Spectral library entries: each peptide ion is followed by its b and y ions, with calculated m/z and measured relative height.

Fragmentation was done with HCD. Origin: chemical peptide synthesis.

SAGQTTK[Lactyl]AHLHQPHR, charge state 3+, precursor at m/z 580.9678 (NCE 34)
159.08 | 62 b2
175.12 | 24 y1
216.10 | 11 b3
344.16 | 6 b4
394.22 | 5 y6 2+
409.23 | 60 y3
462.75 | 15 y7 2+
498.27 | 27 y8 2+
537.29 | 20 y4
598.33 | 18 y9 2+
648.85 | 54 y10 2+
674.35 | 39 y5
699.37 | 100 y11 2+
746.37 | 5 b7
763.40 | 10 y12 2+
783.89 | 17 b14 2+
787.43 | 22 y6
791.91 | 72 y13 2+
924.49 | 20 y7
995.53 | 20 y8
1195.64 | 4 y9

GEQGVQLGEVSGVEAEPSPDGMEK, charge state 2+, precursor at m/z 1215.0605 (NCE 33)
187.07 | 18 b2
372.15 | 14 b4
464.22 | 20 y4
471.22 | 12 b5
599.28 | 10 b6
676.30 | 51 y6
860.38 | 100 y8
989.42 | 9 y9
1060.46 | 22 y10
1189.50 | 20 y11
1345.59 | 13 y13
1432.63 | 23 y14
1531.69 | 17 y15
1717.76 | 18 y17

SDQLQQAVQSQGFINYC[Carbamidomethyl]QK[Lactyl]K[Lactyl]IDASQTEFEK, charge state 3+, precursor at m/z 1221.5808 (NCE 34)
147.11 | 22 y1
203.07 | 10 b2
331.12 | 65 b3
423.22 | 55 y3
444.21 | 20 b4
552.27 | 25 y4
653.31 | 40 y5
700.33 | 12 b6
771.36 | 31 b7
868.40 | 41 y7
870.43 | 21 b8
939.44 | 52 y8
1054.47 | 100 y9
1167.55 | 65 y10
1197.07 | 43 y18 2+
1367.67 | 53 y11
1397.16 | 43 y22 2+
1567.79 | 22 y12

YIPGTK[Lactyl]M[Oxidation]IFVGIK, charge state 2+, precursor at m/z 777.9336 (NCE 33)
147.11 | 31 y1
260.20 | 6 y2
277.15 | 8 b2
317.22 | 20 y3
416.29 | 8 y4
431.23 | 8 b4
563.36 | 9 y5
639.86 | 100 y11 2+
676.44 | 6 y6
823.47 | 6 y7
1023.59 | 3 y8
1124.64 | 6 y9
1181.66 | 12 y10
1278.71 | 23 y11

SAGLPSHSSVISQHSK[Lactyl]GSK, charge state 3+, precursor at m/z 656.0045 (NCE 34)
147.11 | 30 y1
159.08 | 36 b2
216.10 | 100 b3
234.14 | 5 y2
291.17 | 10 y3
329.18 | 14 b4
358.19 | 8 y6 2+
465.74 | 12 y8 2+
491.28 | 10 y4
522.28 | 9 y9 2+
578.31 | 26 y5
658.84 | 12 y12 2+
715.37 | 26 y6
727.37 | 30 y13 2+
770.89 | 20 y14 2+
819.42 | 98 y15 2+
843.43 | 8 y7
904.47 | 6 y17 2+
923.46 | 14 b10
930.46 | 48 y8
1036.54 | 8 b11
1043.55 | 23 y9
1142.62 | 8 y10
1229.65 | 14 y11
1316.68 | 26 y12

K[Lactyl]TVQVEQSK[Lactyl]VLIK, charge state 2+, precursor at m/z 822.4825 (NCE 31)
147.11 | 100 y1
260.20 | 36 y2
302.17 | 76 b2
373.28 | 28 y3
401.24 | 38 b3
472.35 | 21 y4
529.30 | 22 b4
628.37 | 22 b5
672.47 | 2 y5
722.42 | 12 y12 2+
759.50 | 13 y6
887.56 | 31 y7
972.50 | 10 b8
1016.60 | 49 y8
1115.67 | 53 y9
1243.73 | 24 y10
1271.68 | 4 b10
1342.79 | 19 y11
1443.84 | 6 y12